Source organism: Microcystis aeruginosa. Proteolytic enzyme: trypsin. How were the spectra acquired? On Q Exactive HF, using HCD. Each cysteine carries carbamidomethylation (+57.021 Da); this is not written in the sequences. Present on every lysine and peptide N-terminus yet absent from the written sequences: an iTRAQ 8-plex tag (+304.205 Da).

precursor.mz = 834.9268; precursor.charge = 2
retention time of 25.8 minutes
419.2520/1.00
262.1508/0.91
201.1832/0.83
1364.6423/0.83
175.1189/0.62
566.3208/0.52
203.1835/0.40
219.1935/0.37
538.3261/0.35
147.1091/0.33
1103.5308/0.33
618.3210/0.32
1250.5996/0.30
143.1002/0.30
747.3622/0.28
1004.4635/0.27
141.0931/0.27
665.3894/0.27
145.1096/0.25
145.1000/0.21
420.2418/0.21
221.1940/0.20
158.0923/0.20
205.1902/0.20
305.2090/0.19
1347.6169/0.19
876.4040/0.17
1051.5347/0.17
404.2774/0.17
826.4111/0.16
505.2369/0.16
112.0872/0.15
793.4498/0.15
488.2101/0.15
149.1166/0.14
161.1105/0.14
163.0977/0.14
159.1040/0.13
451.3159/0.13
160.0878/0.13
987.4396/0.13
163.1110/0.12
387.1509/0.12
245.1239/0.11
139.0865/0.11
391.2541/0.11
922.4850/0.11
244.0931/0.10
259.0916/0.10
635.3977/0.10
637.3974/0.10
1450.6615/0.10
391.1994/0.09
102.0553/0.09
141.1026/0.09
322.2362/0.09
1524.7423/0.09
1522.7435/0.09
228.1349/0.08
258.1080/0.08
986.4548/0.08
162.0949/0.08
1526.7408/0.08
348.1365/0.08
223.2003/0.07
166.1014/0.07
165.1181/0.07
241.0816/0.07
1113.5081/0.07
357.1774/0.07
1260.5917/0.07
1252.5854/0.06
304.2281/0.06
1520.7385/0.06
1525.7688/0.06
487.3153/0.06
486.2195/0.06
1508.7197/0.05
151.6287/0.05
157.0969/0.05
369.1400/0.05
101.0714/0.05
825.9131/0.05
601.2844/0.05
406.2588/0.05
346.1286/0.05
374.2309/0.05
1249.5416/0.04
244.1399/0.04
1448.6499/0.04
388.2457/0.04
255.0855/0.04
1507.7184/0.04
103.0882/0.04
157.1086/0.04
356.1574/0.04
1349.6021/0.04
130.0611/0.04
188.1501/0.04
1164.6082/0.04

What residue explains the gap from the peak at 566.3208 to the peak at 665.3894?
Peak-to-peak difference 99.0686; matches valine (V), residue mass 99.0684.

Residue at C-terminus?
R (arginine).

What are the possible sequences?
NFVQEEINESR - secure, 99%

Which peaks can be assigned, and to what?
y1+ 175.1189
y2+ 262.1508
y4+ 505.2369
y5+ 618.3210
y6+ 747.3622
y7+ 876.4040
y8+ 1004.4635
y9+ 1103.5308
y10+ 1250.5996
b1+ 419.2520
b2+ 566.3208
b3+ 665.3894
b4+ 793.4498
b5+ 922.4850
b6+ 1051.5347
b7+ 1164.6082
y1-H2O+ 157.1086
y1-NH3+ 158.0923
y2-H2O+ 244.1399
y2-NH3+ 245.1239
y4-NH3+ 488.2101
y8-H2O+ 986.4548
y8-NH3+ 987.4396
a2+ 538.3261
a3+ 637.3974
precursor-NH3++ 826.4111
internal-VQ 228.1349
internal-EE-H2O 241.0816
internal-NE 244.0931
internal-QE 258.1080
internal-EE 259.0916
internal-VQE 357.1774
internal-QEE-H2O 369.1400
internal-QEE 387.1509
internal-VQEE 486.2195
Imm-Q 101.0714
Imm-E 102.0553
Imm-R-NH3 112.0872

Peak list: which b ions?
b1, b2, b3, b4, b5, b6 and b7.